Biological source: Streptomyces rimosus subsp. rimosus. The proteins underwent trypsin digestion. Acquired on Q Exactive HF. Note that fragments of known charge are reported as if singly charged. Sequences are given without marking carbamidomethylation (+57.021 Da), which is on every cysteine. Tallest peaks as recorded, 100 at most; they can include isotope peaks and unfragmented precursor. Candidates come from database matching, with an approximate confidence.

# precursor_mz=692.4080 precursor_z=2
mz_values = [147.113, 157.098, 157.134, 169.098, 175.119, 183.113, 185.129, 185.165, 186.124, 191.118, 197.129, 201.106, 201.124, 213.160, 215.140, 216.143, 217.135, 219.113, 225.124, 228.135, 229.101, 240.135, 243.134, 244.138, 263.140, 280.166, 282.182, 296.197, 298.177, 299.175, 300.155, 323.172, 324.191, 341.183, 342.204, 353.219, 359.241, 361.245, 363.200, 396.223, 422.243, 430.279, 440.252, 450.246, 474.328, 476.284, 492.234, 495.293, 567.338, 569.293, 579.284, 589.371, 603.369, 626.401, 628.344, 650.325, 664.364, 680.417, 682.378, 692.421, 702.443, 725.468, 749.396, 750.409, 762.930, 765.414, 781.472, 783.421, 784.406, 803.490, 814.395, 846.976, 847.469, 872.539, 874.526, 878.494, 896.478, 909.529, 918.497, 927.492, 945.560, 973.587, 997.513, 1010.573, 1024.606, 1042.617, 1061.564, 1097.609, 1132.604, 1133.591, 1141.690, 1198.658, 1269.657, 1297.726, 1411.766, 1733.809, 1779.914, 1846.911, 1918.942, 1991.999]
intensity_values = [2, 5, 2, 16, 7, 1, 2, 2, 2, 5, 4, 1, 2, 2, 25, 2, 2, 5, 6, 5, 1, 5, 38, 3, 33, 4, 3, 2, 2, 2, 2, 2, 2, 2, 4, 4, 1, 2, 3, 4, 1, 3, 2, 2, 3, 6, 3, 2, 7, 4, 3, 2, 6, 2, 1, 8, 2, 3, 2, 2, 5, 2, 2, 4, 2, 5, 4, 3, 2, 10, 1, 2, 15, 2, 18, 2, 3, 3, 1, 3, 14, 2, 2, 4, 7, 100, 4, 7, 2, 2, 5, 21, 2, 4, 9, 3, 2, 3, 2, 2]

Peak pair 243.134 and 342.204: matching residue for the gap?
Peak-to-peak difference 99.070; matches valine (V), residue mass 99.068.

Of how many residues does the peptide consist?
A total of 13 residues.

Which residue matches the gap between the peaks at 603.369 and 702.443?
Spacing 99.074 -> valine (V), residue mass 99.068.

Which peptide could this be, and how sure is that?
ELVPAATVELTLK (prob. 0.99)

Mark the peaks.
y1 147.11, PA internal 169.10, TV-H2O internal 183.11, LV-CO internal 185.17, VP internal 197.13, TV internal 201.12, LV internal 213.16, a2 215.14, a2 M+1 216.14, b2-H2O 225.12, PAA internal 240.14, b2 243.13, b2 M+1 244.14, b3-H2O 324.19, PAAT internal 341.18, b3 342.20, y3 361.25, PAATV internal 440.25, y4 474.33, PAATVE internal 569.29, y5 603.37, b7-H2O 664.36, b7 682.38, y6 702.44, y7 803.49, y8 874.53, y9 945.56, y10-H2O 1024.61, y10 1042.62, y11 1141.69

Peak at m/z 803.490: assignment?
m/z 803.490 corresponds to y7, i.e. the last 7 residues (TVELTLK), charge 1+.